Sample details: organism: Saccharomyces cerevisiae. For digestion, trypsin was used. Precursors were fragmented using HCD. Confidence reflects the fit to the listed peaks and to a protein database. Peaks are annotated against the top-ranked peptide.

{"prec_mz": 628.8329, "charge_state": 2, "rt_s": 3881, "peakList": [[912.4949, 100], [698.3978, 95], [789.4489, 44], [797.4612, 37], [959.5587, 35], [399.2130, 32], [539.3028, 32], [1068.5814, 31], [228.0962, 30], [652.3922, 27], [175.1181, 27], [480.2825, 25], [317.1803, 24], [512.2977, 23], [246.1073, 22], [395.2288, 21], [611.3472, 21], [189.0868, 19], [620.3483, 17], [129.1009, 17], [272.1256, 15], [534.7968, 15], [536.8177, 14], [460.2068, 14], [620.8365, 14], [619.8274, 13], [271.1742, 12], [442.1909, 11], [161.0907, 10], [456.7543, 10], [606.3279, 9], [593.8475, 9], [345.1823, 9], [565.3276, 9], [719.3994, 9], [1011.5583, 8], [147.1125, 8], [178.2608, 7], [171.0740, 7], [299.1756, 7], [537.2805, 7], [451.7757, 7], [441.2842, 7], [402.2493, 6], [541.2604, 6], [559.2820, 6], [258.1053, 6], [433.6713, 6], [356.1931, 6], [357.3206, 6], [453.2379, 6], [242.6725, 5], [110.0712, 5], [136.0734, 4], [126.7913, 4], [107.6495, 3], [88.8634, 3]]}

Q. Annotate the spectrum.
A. 110.07 = Imm-H, 161.09 = a2, 171.07 = b2-H2O, 175.12 = y1, 189.09 = b2, 228.10 = b3-H2O, 246.11 = b3, 272.13 = internal GVD, 345.18 = b4, 399.21 = y3, 442.19 = b5-H2O, 456.75 = y8^2, 460.21 = b5, 512.30 = y4, 534.80 = y10^2, 541.26 = b6-H2O, 559.28 = b6, 619.83 = prec-H2O^2, 698.40 = y6, 797.46 = y7, 912.49 = y8, 1011.56 = y9, 1068.58 = y10

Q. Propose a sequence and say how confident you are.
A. STGVDVSVISHR (prob. 0.99)

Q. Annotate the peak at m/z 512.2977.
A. The identity of the m/z 512.2977 peak is y4: the last 4 residues (ISHR), charge 1+.